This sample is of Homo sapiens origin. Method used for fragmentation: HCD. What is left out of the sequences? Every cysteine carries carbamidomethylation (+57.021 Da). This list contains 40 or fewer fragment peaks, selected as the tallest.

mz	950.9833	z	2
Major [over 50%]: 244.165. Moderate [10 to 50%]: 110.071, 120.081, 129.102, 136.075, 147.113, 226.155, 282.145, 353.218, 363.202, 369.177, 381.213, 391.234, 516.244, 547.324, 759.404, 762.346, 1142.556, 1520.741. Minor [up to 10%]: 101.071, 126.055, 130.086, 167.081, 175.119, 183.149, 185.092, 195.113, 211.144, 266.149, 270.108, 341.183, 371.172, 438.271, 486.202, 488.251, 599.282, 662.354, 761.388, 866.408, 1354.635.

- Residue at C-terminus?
  Lysine, written K.

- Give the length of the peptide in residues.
  The peptide has 17 residues.

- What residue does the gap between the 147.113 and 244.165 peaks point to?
  Taking the difference yields 97.052, in agreement with proline (P), residue mass 97.053.

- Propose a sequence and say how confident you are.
  PPSVPICDLYPN(+0.98)GVFPK
Reliability: 0.99

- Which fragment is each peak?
  immonium F (120.081), y1-H2O (129.102), y1-NH3 (130.086), immonium Y (136.075), y1 (147.113), internal-PS-H2O (167.081), internal-PI-CO (183.149), internal-PS (185.092), b2 (195.113), internal-PI (211.144), y2-H2O (226.155), y2 (244.165), internal-PN(+0.98)G (270.108), b3 (282.145), a4 (353.218), b4-H2O (363.202), internal-PN(+0.98)GV (369.177), internal-PIC (371.172), b4 (381.213), y3 (391.234), internal-PICD (486.202), internal-PN(+0.98)GVF (516.244), y5 (547.324), internal-PICDL (599.282), y6 (662.354), y7 (759.404), internal-PICDLY (762.346), b8 (866.408), b10 (1142.556), b12 (1354.635), y13 (1520.741)

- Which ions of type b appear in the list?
  b2, b3, b4, b8, b10 and b12.